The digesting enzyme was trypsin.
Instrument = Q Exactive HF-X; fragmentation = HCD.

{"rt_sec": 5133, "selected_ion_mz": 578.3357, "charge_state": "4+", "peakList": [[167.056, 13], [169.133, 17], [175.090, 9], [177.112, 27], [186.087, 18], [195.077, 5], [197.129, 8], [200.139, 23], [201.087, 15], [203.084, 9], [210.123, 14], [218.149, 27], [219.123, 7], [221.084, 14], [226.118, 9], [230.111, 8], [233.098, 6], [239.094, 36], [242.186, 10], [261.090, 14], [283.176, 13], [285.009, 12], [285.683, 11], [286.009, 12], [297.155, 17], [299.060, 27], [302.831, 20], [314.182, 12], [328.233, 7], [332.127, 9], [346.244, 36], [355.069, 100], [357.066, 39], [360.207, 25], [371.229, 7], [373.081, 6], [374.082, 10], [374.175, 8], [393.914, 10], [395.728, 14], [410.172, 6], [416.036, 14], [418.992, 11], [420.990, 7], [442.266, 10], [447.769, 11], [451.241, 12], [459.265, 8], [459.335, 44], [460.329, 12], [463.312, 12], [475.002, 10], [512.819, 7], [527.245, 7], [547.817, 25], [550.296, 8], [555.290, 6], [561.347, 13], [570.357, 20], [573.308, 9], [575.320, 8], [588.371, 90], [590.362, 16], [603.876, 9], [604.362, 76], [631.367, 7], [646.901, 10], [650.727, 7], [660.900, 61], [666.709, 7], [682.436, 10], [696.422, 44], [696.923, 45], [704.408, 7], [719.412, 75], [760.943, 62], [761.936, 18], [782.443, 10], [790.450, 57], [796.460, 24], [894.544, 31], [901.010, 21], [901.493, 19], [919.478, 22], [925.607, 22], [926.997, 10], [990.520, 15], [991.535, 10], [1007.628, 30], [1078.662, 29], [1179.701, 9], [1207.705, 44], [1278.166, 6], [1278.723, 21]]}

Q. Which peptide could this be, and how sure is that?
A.
  NAKPVSILRDLIAEAMEIKAK, 0.99

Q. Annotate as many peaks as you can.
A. 218.149 = y2, 346.244 = y3, 459.335 = y4, 588.371 = y5, 719.412 = y6, 360.207 = y6++, 790.450 = y7, 395.728 = y7++, 919.478 = y8, 990.520 = y9, 901.010 = y16++, 186.087 = b2, 314.182 = b3, 547.817 = b10++, 1207.705 = b11, 604.362 = b11++, 660.900 = b12++, 696.422 = b13++, 760.943 = b14++, 796.460 = b15++, 200.139 = y2-H2O, 328.233 = y3-H2O, 570.357 = y5-H2O, 285.683 = y5-H2O++, 901.493 = y8-H2O, 451.241 = y8-H2O++, 297.155 = b3-NH3, 169.133 = PV-CO internal, 175.090 = AM-CO internal, 197.129 = PV internal, 201.087 = AE internal, 203.084 = AM internal, 242.186 = IK internal, 261.090 = ME internal, 332.127 = EAM internal, 371.229 = EIK internal, 374.175 = MEI internal, 442.266 = EIKA internal, 696.923 = b13++ isotope